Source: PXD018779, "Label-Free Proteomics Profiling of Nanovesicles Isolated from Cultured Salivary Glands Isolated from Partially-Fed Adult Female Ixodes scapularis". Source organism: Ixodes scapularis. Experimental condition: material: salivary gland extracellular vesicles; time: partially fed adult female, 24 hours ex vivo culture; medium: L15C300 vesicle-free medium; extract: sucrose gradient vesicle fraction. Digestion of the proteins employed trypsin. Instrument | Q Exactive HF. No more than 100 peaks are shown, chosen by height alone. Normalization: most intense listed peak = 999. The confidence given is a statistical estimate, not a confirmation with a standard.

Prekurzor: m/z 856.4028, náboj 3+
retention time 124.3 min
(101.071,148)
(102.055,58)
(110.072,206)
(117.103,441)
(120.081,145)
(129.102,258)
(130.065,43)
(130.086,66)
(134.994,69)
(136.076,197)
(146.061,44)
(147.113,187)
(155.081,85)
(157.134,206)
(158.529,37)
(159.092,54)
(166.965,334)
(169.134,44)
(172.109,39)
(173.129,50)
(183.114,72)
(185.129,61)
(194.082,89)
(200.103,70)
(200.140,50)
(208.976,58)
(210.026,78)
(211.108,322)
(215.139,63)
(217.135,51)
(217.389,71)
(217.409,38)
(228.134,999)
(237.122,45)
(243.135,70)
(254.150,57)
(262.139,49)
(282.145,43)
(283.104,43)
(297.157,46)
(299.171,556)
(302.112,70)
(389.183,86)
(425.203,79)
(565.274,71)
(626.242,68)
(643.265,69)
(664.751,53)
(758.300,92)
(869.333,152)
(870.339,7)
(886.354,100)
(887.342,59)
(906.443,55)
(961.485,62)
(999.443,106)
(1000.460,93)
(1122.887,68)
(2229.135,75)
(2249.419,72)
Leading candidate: VQALEEANNDLENKIQDW(diox)YDK
Assignment confidence: low
Assigned peaks:
Imm-Q: 101.071
Imm-E: 102.055
y1-H2O: 129.102
y1-NH3: 130.086
Imm-Y: 136.076
y1: 147.113
int AL-CO: 157.134
Imm-W: 159.092
int QA-CO: 172.109
int AL: 185.129
int QA: 200.103
a2: 200.140
b2-NH3: 211.108
int LE-CO: 215.139
b2: 228.134
int LE: 243.135
y2: 262.139
b3-NH3: 282.145
b3: 299.171
y3: 425.203
y4-NH3: 626.242
y5: 758.300
y6-NH3: 869.333
y6-NH3 isotope: 870.339
y6: 886.354
y7: 999.443